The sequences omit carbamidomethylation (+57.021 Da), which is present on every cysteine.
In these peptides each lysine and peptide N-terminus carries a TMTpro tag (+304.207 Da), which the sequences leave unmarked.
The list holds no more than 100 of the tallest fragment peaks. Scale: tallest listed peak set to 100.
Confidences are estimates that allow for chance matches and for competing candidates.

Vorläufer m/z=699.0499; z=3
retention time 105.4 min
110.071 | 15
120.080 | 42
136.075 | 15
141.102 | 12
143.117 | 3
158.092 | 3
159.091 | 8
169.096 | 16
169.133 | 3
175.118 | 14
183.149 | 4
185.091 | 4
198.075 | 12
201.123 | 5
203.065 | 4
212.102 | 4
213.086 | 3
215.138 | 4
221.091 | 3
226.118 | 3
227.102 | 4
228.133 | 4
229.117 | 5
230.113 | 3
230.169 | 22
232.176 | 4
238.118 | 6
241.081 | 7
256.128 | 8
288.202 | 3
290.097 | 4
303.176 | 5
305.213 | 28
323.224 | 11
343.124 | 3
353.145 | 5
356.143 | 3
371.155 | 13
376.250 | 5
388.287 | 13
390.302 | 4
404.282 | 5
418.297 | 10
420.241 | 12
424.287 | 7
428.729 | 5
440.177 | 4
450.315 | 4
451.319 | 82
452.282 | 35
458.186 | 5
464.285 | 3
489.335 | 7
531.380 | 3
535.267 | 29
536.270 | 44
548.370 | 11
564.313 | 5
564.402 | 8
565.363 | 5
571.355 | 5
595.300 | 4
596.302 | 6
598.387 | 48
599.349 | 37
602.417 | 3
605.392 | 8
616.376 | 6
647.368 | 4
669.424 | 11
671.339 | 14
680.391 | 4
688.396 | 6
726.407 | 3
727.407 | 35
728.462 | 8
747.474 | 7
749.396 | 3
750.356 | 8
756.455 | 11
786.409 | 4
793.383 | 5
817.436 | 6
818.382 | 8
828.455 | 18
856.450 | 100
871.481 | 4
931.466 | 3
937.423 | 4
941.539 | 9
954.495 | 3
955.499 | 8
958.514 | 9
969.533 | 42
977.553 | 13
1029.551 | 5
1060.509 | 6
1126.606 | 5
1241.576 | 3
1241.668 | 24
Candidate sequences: {"FFQELPASDSAFK": 0.99}
Monoisotopic mass: 2094.1283 Da; Share of listed intensity explained: 53%; Backbone bonds with an ion: 12 of 12; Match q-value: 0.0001; Source protein: Pyridoxal-dependent decarboxylase domain-containing protein 1 (Pdxdc1, Q99K01); Protein positions: 394-406; Protein's organism: Mus musculus; Residues whose order the peaks leave open: none
Ion assignments:
  451.32 y1
  598.39 y2
  669.42 y3
  756.46 y4
  871.48 y5
  958.51 y6
  1029.55 y7
  1126.61 y8
  452.28 b1
  599.35 b2
  727.41 b3
  856.45 b4
  969.53 b5
  424.29 a1
  571.36 a2
  828.46 a4
  941.54 a5
  141.10 internal PA-CO
  169.10 internal PA
  203.07 internal SD
  238.12 internal PAS-H2O
  256.13 internal PAS
  290.10 internal SDS
  371.16 internal PASD
  458.19 internal PASDS
  120.08 Imm-F
  305.21 tag ion

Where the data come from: The sample analysed here came from Mus musculus. Conditions of this sample: material: chondrocytes; extract: total protein (unenriched); fraction: 12. Protein cleavage by trypsin. What were the spectra measured on? Orbitrap Fusion Lumos.